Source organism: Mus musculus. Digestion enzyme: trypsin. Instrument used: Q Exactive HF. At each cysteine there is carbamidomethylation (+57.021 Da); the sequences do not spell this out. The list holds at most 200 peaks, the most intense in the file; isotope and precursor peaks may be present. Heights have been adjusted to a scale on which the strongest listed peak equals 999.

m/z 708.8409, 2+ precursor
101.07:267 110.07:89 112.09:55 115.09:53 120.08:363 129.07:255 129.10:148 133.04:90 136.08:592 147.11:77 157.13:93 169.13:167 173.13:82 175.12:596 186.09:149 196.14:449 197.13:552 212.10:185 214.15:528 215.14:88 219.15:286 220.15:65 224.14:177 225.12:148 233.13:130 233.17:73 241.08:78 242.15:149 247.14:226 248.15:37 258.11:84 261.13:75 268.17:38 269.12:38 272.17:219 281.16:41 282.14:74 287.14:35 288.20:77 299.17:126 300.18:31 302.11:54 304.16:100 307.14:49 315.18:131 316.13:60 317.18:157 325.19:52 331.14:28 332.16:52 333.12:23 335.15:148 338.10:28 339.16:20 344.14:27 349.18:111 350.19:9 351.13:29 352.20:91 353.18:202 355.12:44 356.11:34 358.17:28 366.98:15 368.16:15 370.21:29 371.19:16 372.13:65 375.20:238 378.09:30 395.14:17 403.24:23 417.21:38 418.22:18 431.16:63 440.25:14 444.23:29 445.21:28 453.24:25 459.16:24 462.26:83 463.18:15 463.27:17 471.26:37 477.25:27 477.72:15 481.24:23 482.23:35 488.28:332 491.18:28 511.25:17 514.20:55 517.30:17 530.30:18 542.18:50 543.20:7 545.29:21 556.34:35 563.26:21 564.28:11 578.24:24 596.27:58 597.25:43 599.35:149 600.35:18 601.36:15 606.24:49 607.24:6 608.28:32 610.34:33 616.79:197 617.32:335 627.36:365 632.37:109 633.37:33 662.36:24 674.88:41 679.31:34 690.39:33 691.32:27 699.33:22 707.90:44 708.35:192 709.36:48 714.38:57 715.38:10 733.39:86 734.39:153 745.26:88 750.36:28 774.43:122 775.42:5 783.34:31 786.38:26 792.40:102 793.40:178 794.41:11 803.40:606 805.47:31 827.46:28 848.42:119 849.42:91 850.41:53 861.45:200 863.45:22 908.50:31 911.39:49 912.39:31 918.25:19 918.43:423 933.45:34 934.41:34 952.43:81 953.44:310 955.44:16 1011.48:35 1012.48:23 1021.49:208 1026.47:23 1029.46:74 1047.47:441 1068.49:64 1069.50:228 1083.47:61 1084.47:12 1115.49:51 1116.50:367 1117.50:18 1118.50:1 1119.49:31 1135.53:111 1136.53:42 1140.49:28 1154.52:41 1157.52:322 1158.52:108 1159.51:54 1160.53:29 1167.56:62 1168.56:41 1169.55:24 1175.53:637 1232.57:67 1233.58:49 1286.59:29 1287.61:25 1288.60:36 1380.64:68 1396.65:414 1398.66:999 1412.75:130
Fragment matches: 175.12 y1 +R, 304.16 y2 +E, 375.20 y3 +A, 488.28 y4 +L, 803.40 y6 +WE, 918.43 y7 +D, 1047.47 y8 +E, 1175.53 y9 +Q, 242.15 b2 +QI, 370.21 b3 +Q, 287.14 y2-NH3, 358.17 y3-NH3, 471.26 y4-NH3, 786.38 y6-NH3, 1029.46 y8-H2O, 1157.52 y9-H2O, 224.14 b2-H2O, 225.12 b2-NH3, 352.20 b3-H2O, 353.18 b3-NH3, 481.24 b4-H2O, 482.23 b4-NH3, 596.27 b5-H2O, 597.25 b5-NH3, 911.39 b7-H2O, 101.07 a1, 214.15 a2, 431.16 int(EDW), 112.09 imm(R-NH3), 912.39 b7-H2O iso1, 1158.52 y9-H2O iso1
Peptide call: QIQEDWELAER
Chance of being right: 99%
Molecular formula: C61H93N17O22
Theoretical neutral mass: 1415.6681 Da
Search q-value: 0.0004
Protein: Rab5 GDP/GTP exchange factor (Rabgef1, Q9JM13)
Protein positions: 50-60
Species: Mus musculus
Neutral mass: 1415.667 Da
Order not fixed by the main ion series: Q1-I2, W6-E7